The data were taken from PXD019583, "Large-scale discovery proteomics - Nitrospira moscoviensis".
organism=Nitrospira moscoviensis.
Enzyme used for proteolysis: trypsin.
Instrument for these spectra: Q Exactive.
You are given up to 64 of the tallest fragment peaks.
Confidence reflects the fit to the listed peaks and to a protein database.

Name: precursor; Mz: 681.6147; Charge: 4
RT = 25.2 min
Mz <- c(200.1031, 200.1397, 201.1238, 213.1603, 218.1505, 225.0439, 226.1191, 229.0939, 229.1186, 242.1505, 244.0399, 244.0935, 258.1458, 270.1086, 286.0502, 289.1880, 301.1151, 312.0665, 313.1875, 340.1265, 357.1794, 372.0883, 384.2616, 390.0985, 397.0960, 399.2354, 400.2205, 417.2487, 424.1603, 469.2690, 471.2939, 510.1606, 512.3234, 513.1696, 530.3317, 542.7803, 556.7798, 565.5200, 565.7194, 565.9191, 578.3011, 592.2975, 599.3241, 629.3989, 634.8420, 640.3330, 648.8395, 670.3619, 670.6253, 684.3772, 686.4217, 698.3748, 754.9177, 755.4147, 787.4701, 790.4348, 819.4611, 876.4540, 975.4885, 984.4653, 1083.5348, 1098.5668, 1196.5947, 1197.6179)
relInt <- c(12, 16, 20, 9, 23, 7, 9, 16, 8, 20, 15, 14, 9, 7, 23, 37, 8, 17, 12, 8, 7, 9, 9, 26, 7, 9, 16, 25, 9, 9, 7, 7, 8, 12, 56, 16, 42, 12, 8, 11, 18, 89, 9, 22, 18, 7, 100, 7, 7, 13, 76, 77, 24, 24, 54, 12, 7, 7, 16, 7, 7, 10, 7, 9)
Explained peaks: 648.8395 -> b13(2+), 592.2975 -> b12(2+), 698.3748 -> b14(2+), 686.4217 -> y7, 530.3317 -> y5, 787.4701 -> y8, 556.7798 -> b11(2+), 289.1880 -> y3, 417.2487 -> y4, 755.4147 -> b15(2+) 13C, 754.9177 -> b15(2+), 218.1505 -> y2, 629.3989 -> y6, 242.1505 -> internal LQ, 201.1238 -> y2-17, 400.2205 -> y4-17, 975.4885 -> b10, 200.1397 -> b2, 244.0935 -> internal AGD, 313.1875 -> internal LAQ, 790.4348 -> b16(2+), 200.1031 -> internal AQ, 213.1603 -> internal LV, 258.1458 -> internal TGV, 399.2354 -> y4-18, 384.2616 -> b4, 1197.6179 -> y13-18, 512.3234 -> b5, 301.1151 -> internal DGQ, 357.1794 -> internal IAGD, 876.4540 -> b18(2+), 640.3330 -> b13-17(2+)
Ranked matches:
  KALAQFSGGDHALVIAGDGQTGVLQAAK (near certain)
Error: -3.9 ppm; Share of listed intensity explained: 71%; Bonds covered: 18 of 27; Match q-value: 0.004; Protein match: Large ribosomal subunit protein uL4 (rplD, A0A0K2G9L7); Protein positions: 141-168; Organism: Nitrospira moscoviensis; Measured neutral mass: 2722.430 Da; Specificity: one end was not made by the enzyme